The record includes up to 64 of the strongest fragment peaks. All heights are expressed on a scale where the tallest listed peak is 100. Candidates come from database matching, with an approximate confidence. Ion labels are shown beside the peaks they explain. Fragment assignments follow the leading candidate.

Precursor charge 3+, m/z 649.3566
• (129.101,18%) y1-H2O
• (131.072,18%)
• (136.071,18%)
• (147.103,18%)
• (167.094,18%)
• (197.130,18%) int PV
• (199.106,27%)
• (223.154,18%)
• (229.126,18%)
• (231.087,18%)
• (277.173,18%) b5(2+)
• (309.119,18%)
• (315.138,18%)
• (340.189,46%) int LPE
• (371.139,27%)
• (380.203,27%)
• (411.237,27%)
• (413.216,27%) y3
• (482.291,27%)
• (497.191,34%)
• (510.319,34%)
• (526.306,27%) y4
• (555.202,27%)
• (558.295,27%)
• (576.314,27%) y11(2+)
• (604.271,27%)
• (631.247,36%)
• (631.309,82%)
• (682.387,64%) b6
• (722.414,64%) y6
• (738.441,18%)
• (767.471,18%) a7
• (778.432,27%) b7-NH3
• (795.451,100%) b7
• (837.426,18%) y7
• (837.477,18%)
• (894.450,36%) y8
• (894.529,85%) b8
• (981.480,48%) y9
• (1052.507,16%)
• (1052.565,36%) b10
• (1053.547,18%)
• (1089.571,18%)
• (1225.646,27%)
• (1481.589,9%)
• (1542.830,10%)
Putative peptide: KVDLPEIVASGDPVLHEK
Posterior probability: 0.99
Could also be: none in contention
Chemical formula: C87H144N22O28 | Calculated mass: 1945.0520 Da | Error: -2.1 ppm | Backbone bonds with an ion: 10 of 17 | Species: Arabidopsis thaliana | Neutral mass: 1945.048 Da | Residues the ladder does not order: K1-P5, P13-V14, H16-K18

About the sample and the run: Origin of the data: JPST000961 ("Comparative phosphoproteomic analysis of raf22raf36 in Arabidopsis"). Organism of origin: Arabidopsis thaliana. The peptides result from digestion with trypsin. What were the spectra measured on? TripleTOF 5600.